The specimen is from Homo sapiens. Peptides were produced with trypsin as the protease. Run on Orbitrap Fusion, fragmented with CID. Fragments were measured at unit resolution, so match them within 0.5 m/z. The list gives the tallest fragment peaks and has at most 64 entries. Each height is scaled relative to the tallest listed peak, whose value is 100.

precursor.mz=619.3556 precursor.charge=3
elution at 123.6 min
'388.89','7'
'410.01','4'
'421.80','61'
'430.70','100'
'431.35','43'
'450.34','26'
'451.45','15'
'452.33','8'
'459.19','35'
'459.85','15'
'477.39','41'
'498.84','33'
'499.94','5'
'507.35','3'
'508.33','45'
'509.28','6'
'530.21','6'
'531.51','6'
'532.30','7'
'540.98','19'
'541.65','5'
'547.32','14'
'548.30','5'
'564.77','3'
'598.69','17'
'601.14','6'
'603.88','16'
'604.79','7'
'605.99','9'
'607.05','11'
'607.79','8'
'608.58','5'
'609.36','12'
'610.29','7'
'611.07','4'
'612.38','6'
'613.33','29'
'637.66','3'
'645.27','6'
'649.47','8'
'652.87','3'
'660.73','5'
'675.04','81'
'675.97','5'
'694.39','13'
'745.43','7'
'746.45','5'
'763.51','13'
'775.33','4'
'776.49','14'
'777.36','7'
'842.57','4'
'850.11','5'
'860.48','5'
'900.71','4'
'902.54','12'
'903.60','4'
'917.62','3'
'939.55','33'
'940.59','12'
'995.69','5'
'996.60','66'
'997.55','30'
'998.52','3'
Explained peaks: y2 508.33; y3 609.36; y5 763.51; y6 860.48; y6^2+ 430.70; y7 917.62; y7^2+ 459.19; y8^2+ 540.98; b4 776.49; b5 939.55; b6 996.60; b6^2+ 498.84; b7^2+ 547.32; b10^2+ 675.04; y5-H2O 745.43; y6-H2O 842.57; y7-H2O^2+ 450.34; b11-H2O^2+ 694.39; precursor-H2O^3+ 613.33; y2 M+1 509.28; b4 M+1 777.36; b5 M+1 940.59; b6 M+1 997.55
Leading candidate: (+304.21)-NILMYGPPGTGK(+304.21)
P(correct): 99%
Modifications: a TMTpro tag on the N-terminus and a TMTpro tag on K12; Calculated mass: 1855.0523 Da; Matched intensity: 60%; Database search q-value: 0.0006; Protein match: ATPase family AAA domain-containing protein 3A (ATAD3A, Q9NVI7); Stretches of unproven order: N1-M4, P8-G9, G11-K12